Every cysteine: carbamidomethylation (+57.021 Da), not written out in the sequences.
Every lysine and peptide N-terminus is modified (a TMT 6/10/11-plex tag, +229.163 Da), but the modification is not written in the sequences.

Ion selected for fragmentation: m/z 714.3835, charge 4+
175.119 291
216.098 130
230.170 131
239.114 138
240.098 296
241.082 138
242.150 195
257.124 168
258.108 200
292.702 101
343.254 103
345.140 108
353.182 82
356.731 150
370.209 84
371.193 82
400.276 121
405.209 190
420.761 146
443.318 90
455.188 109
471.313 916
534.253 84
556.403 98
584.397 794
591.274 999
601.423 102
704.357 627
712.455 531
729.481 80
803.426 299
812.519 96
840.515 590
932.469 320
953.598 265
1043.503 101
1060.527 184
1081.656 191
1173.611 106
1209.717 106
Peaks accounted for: 591.274 [y_5], 471.313 [b_3], 584.397 [b_4], 704.357 [y_6], 840.515 [b_6], 712.455 [b_5], 932.469 [y_8], 803.426 [y_7], 240.098 [internal QE-H2O], 175.119 [y_1], 953.598 [b_7], 258.108 [internal QE], 242.150 [internal LQ], 1081.656 [b_8], 405.209 [y_3], 1060.527 [y_9], 257.124 [internal QQ], 230.170 [cleaved tag], 216.098 [internal QS], 400.276 [b_2], 345.140 [internal SQE], 1173.611 [y_10], 1209.717 [b_9], 343.254 [b_1], 1043.503 [y_9-NH3], 556.403 [a_4], 812.519 [a_6], 443.318 [a_3], 534.253 [y_4], 370.209 [internal LQQ], 353.182 [internal QEL-H2O], 371.193 [internal QEL]
Rank 1: LGALQQLQQQSQELQEVLGETER (99%)
Mods: only the fixed ones; Chemical formula: C118[13C]4H205N34[15N]O43; Calculated monoisotopic mass: 2853.5035 Da; Error: +0.5 ppm; Bonds covered: 18 of 22; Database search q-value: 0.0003; Organism: Homo sapiens; Measured neutral mass: 2853.505 Da; Residues whose order the peaks leave open: Q10-E13, T21-E22

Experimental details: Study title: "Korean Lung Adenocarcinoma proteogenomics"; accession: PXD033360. Species: Homo sapiens. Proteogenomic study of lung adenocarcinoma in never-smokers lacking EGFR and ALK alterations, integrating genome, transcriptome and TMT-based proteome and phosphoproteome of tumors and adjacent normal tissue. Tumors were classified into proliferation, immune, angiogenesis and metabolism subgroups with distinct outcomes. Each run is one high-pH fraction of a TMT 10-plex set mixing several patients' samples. Recorded for this sample: material: lung tissue; clinical group: never-smoker lung adenocarcinoma without EGFR or ALK alteration; extract: tryptic peptides, high-pH reversed-phase fraction, global proteome; fraction: 22. The proteins were cleaved with trypsin. Recorded with HCD fragmentation (instrument: Q Exactive).